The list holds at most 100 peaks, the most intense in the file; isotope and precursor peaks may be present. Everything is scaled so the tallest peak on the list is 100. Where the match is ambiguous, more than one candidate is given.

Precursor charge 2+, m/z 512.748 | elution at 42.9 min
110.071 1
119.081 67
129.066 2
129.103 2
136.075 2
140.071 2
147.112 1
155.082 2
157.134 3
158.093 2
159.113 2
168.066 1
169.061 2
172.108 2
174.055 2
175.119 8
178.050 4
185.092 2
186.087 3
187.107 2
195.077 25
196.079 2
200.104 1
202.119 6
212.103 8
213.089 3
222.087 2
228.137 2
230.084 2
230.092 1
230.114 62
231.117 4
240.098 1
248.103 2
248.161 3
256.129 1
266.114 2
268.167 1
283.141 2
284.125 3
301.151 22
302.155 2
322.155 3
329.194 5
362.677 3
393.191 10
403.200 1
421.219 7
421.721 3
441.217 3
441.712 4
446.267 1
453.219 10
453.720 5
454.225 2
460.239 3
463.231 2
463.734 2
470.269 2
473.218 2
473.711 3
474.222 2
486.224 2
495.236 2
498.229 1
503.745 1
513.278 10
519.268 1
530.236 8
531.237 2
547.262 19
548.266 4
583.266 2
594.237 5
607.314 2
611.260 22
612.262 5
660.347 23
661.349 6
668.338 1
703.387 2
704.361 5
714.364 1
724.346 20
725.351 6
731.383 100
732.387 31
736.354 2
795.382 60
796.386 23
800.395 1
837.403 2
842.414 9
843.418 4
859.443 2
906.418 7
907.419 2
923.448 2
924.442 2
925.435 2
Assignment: TQAIW[+31.9898]AM[+15.9949]R
Certainty: 0.90
Other possibilities: none found
Elemental formula: C43H69N13O14S
Bonds covered: 7 of 7
Species: Ramazzottius varieornatus
Peak annotations: 175.119 is y1 | 322.155 is y2 | 393.191 is y3 | 611.260 is y4 | 724.346 is y5 | 362.677 is y5++ | 795.382 is y6 | 923.448 is y7 | 230.114 is b2 | 301.151 is b3 | 158.093 is y1-NH3 | 329.194 is y3-CH4SO | 547.262 is y4-CH4SO | 594.237 is y4-NH3 | 660.347 is y5-CH4SO | 731.383 is y6-CH4SO | 859.443 is y7-CH4SO | 906.418 is y7-NH3 | 212.103 is b2-H2O | 213.089 is b2-NH3 | 283.141 is b3-H2O | 284.125 is b3-NH3 | 202.119 is a2 | 503.745 is prec-H2O++ | 403.200 is AIW[+31.9898] internal | 231.117 is b2 iso1 | 302.155 is b3 iso1 | 548.266 is y4-CH4SO iso1 | 612.262 is y4 iso1 | 661.349 is y5-CH4SO iso1 | 725.351 is y5 iso1 | 732.387 is y6-CH4SO iso1 | 796.386 is y6 iso1 | 907.419 is y7-NH3 iso1

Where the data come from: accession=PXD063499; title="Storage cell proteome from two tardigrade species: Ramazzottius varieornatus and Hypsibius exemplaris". Organisms in this study: Ramazzottius varieornatus and Hypsibius exemplaris. Sample conditions: material: storage cells; treatment: starved 48 h. The digestion used trypsin. Instrument: Orbitrap Exploris 480; fragmentation: HCD.